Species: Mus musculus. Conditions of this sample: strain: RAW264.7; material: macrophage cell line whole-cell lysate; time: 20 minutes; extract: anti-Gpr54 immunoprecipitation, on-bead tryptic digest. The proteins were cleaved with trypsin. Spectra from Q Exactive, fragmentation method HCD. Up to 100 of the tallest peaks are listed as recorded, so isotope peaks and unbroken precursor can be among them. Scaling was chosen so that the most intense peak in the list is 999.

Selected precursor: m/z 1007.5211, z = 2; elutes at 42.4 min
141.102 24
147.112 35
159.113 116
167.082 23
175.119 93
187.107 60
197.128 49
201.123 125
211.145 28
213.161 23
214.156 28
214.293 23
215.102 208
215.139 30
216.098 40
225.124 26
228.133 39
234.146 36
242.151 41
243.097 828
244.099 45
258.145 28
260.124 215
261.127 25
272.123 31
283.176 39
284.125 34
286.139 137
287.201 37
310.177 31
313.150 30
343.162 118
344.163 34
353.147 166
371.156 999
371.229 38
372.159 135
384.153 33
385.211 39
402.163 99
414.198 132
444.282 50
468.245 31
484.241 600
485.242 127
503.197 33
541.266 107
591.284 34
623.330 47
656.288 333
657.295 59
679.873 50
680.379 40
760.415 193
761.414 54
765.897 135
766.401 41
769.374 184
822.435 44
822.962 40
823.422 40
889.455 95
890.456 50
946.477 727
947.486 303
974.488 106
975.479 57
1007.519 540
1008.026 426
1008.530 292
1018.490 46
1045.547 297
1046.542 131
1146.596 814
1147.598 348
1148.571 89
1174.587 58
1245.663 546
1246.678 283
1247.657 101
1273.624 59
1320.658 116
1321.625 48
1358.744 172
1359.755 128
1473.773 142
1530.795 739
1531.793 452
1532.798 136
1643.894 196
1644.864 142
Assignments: 147.112 -> y1 +K, 234.146 -> y2 +S, 444.282 -> y4 +PL, 760.415 -> y6 +C[+57.0215]R, 889.455 -> y7 +E, 946.477 -> y8 +G, 1045.547 -> y9 +V, 1146.596 -> y10 +T, 1245.663 -> y11 +V, 623.330 -> y11^2+, 1358.744 -> y12 +I, 679.873 -> y12^2+, 1473.773 -> y13 +D, 1530.795 -> y14 +G, 765.897 -> y14^2+, 1643.894 -> y15 +I, 822.435 -> y15^2+, 243.097 -> b2 +[+27.9949]-DV, 371.156 -> b3 +Q, 484.241 -> b4 +I, 541.266 -> b5 +G, 656.288 -> b6 +D, 769.374 -> b7 +I, 353.147 -> b3-H2O, 215.102 -> a2, 343.162 -> a3, 1007.519 -> precursor^2+, 201.123 -> int. VT, 211.145 -> int. PL, 213.161 -> int. IV, 214.156 -> int. QI-CO, 228.133 -> int. VQ, 242.151 -> int. QI, 258.145 -> int. TVG, 286.139 -> int. IGD, 385.211 -> int. GDIV, 414.198 -> int. QIGD, 244.099 -> b2 iso1, 344.163 -> a3 iso1, 372.159 -> b3 iso1, 485.242 -> b4 iso1, 657.295 -> b6 iso1, 680.379 -> y12^2+ iso1, 761.414 -> y6 iso1, 766.401 -> y14^2+ iso1, 890.456 -> y7 iso1, 947.486 -> y8 iso1, 1008.026 -> precursor^2+ iso1, 1008.530 -> precursor^2+ iso2, 1046.542 -> y9 iso1, 1147.598 -> y10 iso1, 1359.755 -> y12 iso1, 1531.793 -> y14 iso1, 1532.798 -> y14 iso2
First choice: [+27.9949]-DVQIGDIVTVGEC[+57.0215]RPLSK
ID confidence: 90%
Modifications: formylation on the N-terminus and carbamidomethylation on C13
Elemental formula: C85H144N24O30S
Intensity explained: 83%
Bond coverage: 14 of 17
Residues whose order the peaks leave open: D1-V2, C13-R14, P15-L16